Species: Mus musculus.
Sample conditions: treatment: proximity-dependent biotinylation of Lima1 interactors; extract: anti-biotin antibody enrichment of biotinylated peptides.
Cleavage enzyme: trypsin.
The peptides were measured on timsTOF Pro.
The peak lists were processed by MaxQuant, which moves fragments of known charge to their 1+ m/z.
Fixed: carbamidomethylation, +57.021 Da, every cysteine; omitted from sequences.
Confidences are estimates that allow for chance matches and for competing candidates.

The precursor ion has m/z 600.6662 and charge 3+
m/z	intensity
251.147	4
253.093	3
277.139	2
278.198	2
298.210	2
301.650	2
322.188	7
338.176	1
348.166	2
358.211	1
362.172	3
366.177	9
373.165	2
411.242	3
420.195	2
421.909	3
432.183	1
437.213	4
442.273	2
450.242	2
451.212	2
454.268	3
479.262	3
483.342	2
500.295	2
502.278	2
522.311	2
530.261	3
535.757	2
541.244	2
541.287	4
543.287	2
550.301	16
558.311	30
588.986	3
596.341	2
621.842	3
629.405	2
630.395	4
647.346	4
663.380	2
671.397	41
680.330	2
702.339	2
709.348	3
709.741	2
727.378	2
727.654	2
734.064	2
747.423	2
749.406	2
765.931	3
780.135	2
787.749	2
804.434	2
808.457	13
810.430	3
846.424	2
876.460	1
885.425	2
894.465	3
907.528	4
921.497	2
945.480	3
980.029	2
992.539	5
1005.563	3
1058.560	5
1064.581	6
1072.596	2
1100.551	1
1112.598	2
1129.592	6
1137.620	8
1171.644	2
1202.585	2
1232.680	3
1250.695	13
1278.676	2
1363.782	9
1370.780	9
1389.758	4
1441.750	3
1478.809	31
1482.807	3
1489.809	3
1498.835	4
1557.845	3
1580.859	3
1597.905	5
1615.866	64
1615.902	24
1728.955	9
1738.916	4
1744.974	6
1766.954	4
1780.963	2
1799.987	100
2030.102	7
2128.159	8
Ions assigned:
ion	m/z
y3	411.24
y4	558.31
y5	671.40
y6	808.46
y7	907.53
y7++	454.27
y9	1137.62
y10	1250.70
y11	1363.78
y12	1478.81
y13	1615.87
y14	1728.96
b3	322.19
b4	437.21
b5	550.30
b6	663.38
b9	992.54
b10	1129.59
b11++	621.84
b12	1389.76
y4-NH3	541.29
y10-H2O	1232.68
b14-H2O++	804.43
precursor	1799.99
int(LH)	251.15
int(HD)	253.09
int(LHD)	366.18
int(LHDI)	479.26
Sequence: ALHDILTEVHLFVHR
Match confidence: very strong
Modifications: none
Chemical formula: C83H130N24O21
Calculated mass: 1798.9842 Da
Explained intensity: 65%
Backbone bonds with an ion: 11 of 14
Protein's organism: Mus musculus
Observed mass: 1798.977 Da
Order not shown by the fragments: T7-E8, V13-R15